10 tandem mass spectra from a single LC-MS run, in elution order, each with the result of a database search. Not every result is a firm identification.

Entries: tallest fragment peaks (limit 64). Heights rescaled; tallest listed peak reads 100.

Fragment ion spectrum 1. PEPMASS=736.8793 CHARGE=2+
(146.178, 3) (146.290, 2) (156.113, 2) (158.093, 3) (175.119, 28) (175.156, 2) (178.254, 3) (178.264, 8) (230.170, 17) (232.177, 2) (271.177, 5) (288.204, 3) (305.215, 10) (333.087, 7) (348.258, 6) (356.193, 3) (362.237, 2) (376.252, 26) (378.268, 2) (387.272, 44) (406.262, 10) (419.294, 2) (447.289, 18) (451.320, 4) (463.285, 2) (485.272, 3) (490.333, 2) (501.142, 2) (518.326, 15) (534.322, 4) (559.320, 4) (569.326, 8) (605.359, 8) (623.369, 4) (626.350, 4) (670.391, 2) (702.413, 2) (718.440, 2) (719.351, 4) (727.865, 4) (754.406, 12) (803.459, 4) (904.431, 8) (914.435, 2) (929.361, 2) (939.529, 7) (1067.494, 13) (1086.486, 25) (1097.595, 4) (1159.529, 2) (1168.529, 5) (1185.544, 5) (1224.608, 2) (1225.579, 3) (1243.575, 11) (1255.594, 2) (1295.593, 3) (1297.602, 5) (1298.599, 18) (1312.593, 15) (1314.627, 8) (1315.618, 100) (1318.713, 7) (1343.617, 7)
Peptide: [+304.2071]-TYGQC[+57.0215]GDVLR, firm, 99%
Mass error: +1.8 ppm
Explained peaks: 158.09 is y1-NH3 | 175.12 is y1 | 271.18 is y2-NH3 | 288.20 is y2 | 305.22 is intact tag | 333.09 is int(C[+57.0215]GD) | 378.27 is a1 | 387.27 is y3 | 406.26 is b1 | 485.27 is y4-NH3 | 559.32 is y5 | 569.33 is b2 | 626.35 is b3 | 719.35 is y6 | 754.41 is b4 | 904.43 is y8 | 914.44 is b5 | 1067.49 is y9 | 1086.49 is b7 | 1168.53 is b8-NH3 | 1185.54 is b8

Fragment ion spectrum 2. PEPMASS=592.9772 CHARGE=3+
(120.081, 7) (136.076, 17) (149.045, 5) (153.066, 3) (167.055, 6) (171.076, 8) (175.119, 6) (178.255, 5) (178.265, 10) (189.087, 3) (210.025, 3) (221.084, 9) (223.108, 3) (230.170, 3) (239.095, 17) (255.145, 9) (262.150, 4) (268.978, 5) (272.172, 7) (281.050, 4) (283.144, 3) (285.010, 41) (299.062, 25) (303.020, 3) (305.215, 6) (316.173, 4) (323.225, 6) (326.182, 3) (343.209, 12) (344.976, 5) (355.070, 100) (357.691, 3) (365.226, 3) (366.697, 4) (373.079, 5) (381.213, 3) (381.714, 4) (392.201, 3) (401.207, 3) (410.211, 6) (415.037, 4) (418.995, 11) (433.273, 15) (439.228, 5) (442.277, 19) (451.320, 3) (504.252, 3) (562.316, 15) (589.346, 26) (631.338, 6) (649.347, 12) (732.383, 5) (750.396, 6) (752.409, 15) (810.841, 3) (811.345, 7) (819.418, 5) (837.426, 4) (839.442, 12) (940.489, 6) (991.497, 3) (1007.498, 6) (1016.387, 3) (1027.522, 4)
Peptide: [+304.2071]-QESTSTSYFVAPR, firm, 99%
Mass error: +4.7 ppm
Explained peaks: 120.08 is immonium F | 136.08 is immonium Y | 175.12 is y1 | 255.15 is y2-NH3 | 272.17 is y2 | 305.22 is intact tag | 326.18 is y3-NH3 | 343.21 is y3 | 410.21 is int(YFV) | 433.27 is b1 | 442.28 is y4 | 562.32 is b2 | 589.35 is y5 | 631.34 is b3-H2O | 649.35 is b3 | 732.38 is b4-H2O | 750.40 is b4 | 752.41 is y6 | 819.42 is b5-H2O | 837.43 is b5 | 839.44 is y7 | 940.49 is y8 | 1007.50 is b7-H2O | 1027.52 is y9

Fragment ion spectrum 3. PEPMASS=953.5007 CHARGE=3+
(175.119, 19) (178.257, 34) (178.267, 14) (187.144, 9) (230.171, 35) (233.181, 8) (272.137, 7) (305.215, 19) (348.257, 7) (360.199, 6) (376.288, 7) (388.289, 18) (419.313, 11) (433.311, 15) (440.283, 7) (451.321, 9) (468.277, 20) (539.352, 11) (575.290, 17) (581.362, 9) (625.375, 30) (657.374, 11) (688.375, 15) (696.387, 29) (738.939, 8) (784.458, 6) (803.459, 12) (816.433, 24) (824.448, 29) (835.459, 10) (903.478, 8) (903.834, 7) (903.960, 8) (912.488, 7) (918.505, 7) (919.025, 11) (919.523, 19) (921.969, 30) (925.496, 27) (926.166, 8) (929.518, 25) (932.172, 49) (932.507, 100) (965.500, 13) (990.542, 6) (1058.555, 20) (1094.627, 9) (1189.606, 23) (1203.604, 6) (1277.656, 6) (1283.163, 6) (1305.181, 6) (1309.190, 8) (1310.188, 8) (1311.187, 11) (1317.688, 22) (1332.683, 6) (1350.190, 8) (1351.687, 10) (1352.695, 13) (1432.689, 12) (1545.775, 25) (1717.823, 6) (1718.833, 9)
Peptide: [+304.2071]-KK[+304.2071]M[+15.9949]EGDLNEMEIQLSQANR, good, 85%; or K[+304.2071]K[+304.2071]M[+15.9949]EGDLNEMEIQLSQANR, speculative, 5%
Mass error: -4.2 ppm
Explained peaks (best match): 175.12 is y1 | 272.14 is y2-NH3 | 305.22 is intact tag | 360.20 is y3 | 433.31 is b1 | 575.29 is y5 | 657.37 is b6++ | 688.38 is y6 | 816.43 is y7 | 835.46 is b9++ | 912.49 is y8-NH3 | 929.52 is y8 | 932.17 is prec-CH4SO+++ | 932.51 is prec-CH4SO+++ M+1 | 965.50 is b11++ | 1058.56 is y9 | 1189.61 is y10 | 1432.69 is y12 | 1545.78 is y13 | 1717.82 is y15 | 1718.83 is y15 M+1

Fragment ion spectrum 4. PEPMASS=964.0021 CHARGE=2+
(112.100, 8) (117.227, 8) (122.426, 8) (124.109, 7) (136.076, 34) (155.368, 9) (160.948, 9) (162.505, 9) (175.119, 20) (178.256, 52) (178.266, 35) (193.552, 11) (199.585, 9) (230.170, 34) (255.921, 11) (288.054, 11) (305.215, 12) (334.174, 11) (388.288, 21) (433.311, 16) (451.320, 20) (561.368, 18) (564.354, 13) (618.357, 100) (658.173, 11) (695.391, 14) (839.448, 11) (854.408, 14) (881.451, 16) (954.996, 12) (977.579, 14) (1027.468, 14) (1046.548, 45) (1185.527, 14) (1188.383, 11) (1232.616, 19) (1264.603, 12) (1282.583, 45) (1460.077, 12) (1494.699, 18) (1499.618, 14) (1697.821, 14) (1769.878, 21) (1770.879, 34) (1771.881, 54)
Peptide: K[+304.2071]MMADEALDSGLVSR, fair, 75%; or [+304.2071]-KMMADEALDSGLVSR, speculative, 10%
Explained peaks (best match): 175.12 is y1 | 305.22 is intact tag | 564.35 is b2 | 618.36 is y6 | 695.39 is b3 | 881.45 is b5 | 955.00 is prec-H2O++ | 1046.55 is y10 | 1232.62 is y12 | 1494.70 is y14

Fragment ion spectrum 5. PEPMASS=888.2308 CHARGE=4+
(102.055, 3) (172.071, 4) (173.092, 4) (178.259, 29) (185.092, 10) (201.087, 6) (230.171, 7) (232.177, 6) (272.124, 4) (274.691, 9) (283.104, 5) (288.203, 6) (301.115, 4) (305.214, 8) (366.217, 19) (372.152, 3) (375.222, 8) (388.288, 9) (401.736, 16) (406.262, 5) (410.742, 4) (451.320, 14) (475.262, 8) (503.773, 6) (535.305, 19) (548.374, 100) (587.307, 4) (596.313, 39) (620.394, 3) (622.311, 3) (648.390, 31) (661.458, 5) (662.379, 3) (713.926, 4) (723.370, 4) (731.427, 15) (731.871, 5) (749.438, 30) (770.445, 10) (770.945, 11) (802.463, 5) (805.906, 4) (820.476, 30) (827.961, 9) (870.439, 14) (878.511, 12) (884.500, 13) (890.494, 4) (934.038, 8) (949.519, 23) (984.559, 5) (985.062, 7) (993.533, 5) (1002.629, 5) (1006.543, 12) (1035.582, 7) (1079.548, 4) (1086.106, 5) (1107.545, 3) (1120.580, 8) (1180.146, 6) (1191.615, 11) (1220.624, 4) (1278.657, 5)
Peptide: [+304.2071]-TEITAEGNASTTTTVIDNK[+304.2071]N[+0.9840]GC[+57.0215]IPK[+304.2071] with an M+1 precursor, good, 90%
Explained peaks: 102.06 is immonium E | 172.07 is int(GN) | 173.09 is int(TA) | 201.09 is int(AE) | 274.69 is y2++ | 283.10 is int(EGN-H2O) | 301.12 is int(EGN) | 305.21 is intact tag | 372.15 is int(AEGN) | 406.26 is b1 | 451.32 is y1 | 535.31 is b2 | 548.37 is y2 | 620.39 is a3 | 648.39 is b3 | 661.46 is y3 | 662.38 is int(DNK[+304.2071]) | 731.43 is b4-H2O | 749.44 is b4 | 770.45 is y8++ | 770.95 is y8++ M+1 | 802.46 is b5-H2O | 820.48 is b5 | 827.96 is y9++ | 878.51 is y5 | 884.50 is y10++ | 934.04 is y11++ | 949.52 is b6 | 984.56 is y12++ | 985.06 is y12++ M+1 | 993.53 is y6 | 1006.54 is b7 | 1120.58 is b8 | 1191.62 is b9 | 1278.66 is b10

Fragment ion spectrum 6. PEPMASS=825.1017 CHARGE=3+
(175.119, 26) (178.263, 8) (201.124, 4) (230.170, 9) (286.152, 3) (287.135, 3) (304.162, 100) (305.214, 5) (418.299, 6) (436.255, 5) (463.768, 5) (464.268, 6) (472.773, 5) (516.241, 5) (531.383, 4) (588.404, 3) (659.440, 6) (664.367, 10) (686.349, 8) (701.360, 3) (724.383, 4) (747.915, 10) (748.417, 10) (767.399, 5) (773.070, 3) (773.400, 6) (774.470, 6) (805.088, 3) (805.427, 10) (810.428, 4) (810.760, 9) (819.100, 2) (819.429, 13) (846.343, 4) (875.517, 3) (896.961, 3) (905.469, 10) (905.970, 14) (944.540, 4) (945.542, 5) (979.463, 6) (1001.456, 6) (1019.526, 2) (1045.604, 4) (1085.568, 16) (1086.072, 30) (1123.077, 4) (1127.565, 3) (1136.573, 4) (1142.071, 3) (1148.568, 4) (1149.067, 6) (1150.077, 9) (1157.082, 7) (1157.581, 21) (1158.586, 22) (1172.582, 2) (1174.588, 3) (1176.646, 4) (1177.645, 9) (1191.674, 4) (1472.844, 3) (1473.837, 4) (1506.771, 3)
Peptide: [+304.2071]-MLDAEDIVNTPK[+304.2071]PDER, carrying a sodium ion in place of a proton (+21.982 Da) at an undetermined site, good, 90%
Explained peaks: 175.12 is y1 | 286.15 is y2-H2O | 287.14 is y2-NH3 | 304.16 is y2 | 305.21 is intact tag | 436.26 is b1 | 516.24 is y4 | 664.37 is b3 | 805.43 is y11++ | 819.10 is prec-H2O+++ | 819.43 is prec-NH3+++ | 896.96 is y13-NH3++ | 905.47 is y13++ | 905.97 is y13++ M+1 | 1001.46 is b6 | 1019.53 is y15++ | 1045.60 is y6 | 1085.57 is b14++ | 1086.07 is b14++ M+1 | 1472.84 is y10 | 1473.84 is y10 M+1

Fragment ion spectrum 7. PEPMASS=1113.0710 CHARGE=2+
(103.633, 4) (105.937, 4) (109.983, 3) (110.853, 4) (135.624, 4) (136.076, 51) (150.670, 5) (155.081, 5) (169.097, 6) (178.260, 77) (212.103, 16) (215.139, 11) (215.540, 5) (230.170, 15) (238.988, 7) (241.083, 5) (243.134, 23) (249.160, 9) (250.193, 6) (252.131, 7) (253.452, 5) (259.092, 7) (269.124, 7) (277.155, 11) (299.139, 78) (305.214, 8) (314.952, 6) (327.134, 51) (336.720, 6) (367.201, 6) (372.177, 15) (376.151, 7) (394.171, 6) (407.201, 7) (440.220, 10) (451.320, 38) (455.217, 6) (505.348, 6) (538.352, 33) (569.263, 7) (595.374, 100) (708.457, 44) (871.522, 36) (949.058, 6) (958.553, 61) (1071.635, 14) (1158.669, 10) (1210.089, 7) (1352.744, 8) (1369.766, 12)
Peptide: YYLEETGPNSISYLGSK[+304.2071], firm, 99%
Mass error: +2.3 ppm
Explained peaks: 136.08 is immonium Y | 155.08 is int(GP) | 212.10 is int(PN) | 215.14 is int(LE-CO) | 241.08 is int(EE-H2O) | 243.13 is int(LE) | 249.16 is int(YL-CO) | 259.09 is int(EE) | 269.12 is int(GPN) | 277.16 is int(YL) | 299.14 is a2 | 305.21 is intact tag | 327.13 is b2 | 372.18 is int(LEE) | 440.22 is b3 | 451.32 is y1 | 538.35 is y2 | 569.26 is b4 | 595.37 is y3 | 708.46 is y4 | 871.52 is y5 | 958.55 is y6 | 1071.64 is y7 | 1158.67 is y8 | 1352.74 is y10-NH3 | 1369.77 is y10

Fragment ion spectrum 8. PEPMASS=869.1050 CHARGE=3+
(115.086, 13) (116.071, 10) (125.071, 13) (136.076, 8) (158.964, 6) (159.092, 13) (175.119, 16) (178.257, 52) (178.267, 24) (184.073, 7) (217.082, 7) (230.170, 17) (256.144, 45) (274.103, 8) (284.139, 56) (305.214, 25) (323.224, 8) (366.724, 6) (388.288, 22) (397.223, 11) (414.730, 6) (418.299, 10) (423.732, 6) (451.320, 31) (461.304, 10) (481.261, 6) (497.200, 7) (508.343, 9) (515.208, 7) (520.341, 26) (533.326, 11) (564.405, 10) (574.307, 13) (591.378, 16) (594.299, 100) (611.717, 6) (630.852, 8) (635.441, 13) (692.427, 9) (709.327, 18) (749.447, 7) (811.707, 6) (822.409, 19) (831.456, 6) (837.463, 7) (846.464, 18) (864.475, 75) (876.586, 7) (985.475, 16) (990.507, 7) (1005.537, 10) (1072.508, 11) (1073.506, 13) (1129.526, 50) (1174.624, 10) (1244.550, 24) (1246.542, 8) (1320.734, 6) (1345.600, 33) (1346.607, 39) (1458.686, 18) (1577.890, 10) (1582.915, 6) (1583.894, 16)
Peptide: SK[+304.2071]ATGDPWLTDGSYLDGSGFAR, firm, 99%
Mass error: +5.8 ppm
Explained peaks: 136.08 is immonium Y | 159.09 is immonium W | 175.12 is y1 | 217.08 is int(TD) | 256.14 is int(PW-CO) | 274.10 is int(TGD) | 284.14 is int(PW) | 305.21 is intact tag | 397.22 is int(PWL) | 423.73 is b6-H2O++ | 520.34 is b2 | 574.31 is b8++ | 591.38 is b3 | 594.30 is y6 | 630.85 is b9++ | 692.43 is b4 | 709.33 is y7 | 749.45 is b5 | 822.41 is y8 | 846.46 is b6-H2O | 864.48 is b6 | 985.48 is y9 | 1072.51 is y10 | 1073.51 is y10 M+1 | 1129.53 is y11 | 1244.55 is y12 | 1345.60 is y13 | 1346.61 is y13 M+1 | 1458.69 is y14

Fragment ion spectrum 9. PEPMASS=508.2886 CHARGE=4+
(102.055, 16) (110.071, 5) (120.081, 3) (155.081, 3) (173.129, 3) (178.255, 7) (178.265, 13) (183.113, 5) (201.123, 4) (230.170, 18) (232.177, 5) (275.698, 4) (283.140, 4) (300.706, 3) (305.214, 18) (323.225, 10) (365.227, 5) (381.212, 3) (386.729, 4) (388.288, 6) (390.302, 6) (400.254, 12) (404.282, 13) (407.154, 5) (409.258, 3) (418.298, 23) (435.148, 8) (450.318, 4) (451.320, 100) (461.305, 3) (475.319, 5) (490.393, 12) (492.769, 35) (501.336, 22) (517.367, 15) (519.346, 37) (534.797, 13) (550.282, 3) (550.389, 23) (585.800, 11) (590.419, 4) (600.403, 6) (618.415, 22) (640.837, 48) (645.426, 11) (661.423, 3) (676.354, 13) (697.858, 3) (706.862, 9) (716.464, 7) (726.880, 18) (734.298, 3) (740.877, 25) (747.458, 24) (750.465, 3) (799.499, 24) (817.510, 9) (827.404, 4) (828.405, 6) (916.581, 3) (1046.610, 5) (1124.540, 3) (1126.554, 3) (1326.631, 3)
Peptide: [+304.2071]-LTVELADPDAEVK[+304.2071] + a sodium ion in place of a proton (+21.982 Da) (site open), good, 90%
Explained peaks: 102.06 is immonium E | 173.13 is int(TV-CO) | 183.11 is int(TV-H2O) | 201.12 is int(TV) | 275.70 is y2++ | 305.21 is intact tag | 390.30 is a1 | 418.30 is b1 | 435.15 is int(PD[+21.9819]AE) | 451.32 is y1 | 492.77 is y6++ | 501.34 is b2-H2O | 519.35 is b2 | 550.28 is y7++ | 550.39 is y2 | 585.80 is y8++ | 590.42 is a3 | 600.40 is b3-H2O | 618.42 is b3 | 661.42 is y3-H2O | 697.86 is y10-H2O++ | 706.86 is y10++ | 747.46 is b4 | 750.47 is y4 | 1046.61 is b7

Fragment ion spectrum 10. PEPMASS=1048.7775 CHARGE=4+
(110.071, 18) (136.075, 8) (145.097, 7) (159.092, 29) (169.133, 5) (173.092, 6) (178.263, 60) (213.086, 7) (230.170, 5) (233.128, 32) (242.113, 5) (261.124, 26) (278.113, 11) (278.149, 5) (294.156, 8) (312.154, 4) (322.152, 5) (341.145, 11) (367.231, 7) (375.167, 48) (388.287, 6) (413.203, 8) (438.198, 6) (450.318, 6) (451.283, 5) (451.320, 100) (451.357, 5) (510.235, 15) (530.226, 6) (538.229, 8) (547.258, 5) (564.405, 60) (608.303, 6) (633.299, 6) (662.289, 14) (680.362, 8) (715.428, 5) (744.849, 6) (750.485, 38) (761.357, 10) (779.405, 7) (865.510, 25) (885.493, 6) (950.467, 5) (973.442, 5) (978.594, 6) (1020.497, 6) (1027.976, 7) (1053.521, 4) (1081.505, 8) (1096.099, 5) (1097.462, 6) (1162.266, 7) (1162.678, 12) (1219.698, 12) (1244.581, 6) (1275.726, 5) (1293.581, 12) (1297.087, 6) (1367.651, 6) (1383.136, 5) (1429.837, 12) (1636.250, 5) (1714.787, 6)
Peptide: ATPYNYPVPVRDDGNMPDVPSHPQDPLGPSLDWLK[+304.2071], good, 90%
Mass error: +2.7 ppm
Explained peaks: 110.07 is immonium H | 136.08 is immonium Y | 145.10 is a2 | 159.09 is immonium W | 173.09 is b2 | 213.09 is int(PD) | 233.13 is int(PY-CO) | 242.11 is int(GPS) | 261.12 is int(PY) | 278.11 is int(YN) | 312.15 is int(PDV) | 322.15 is int(PSH) | 341.15 is int(PQD) | 367.23 is y3-NH3++ | 375.17 is int(PYN) | 413.20 is int(PSLD) | 438.20 is int(PQDP) | 451.32 is y1 | 530.23 is b5-NH3 | 538.23 is int(PYNY) | 564.41 is y2 | 608.30 is int(PQDPLG) | 633.30 is int(PDVPSH) | 662.29 is int(PSHPQD) | 715.43 is y10++ | 750.49 is y3 | 865.51 is y4 | 885.49 is y13++ | 978.59 is y5 | 1162.68 is y7 | 1219.70 is y8 | 1429.84 is y10

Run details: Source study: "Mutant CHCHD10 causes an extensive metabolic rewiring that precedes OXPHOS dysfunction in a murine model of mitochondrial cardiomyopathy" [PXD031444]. Source organism: Mus musculus. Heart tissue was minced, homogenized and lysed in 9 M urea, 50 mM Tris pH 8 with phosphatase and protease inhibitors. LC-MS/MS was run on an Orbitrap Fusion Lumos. Experimental condition: material: heart. The digest was prepared with trypsin. Which instrument and fragmentation? Orbitrap Fusion Lumos and HCD.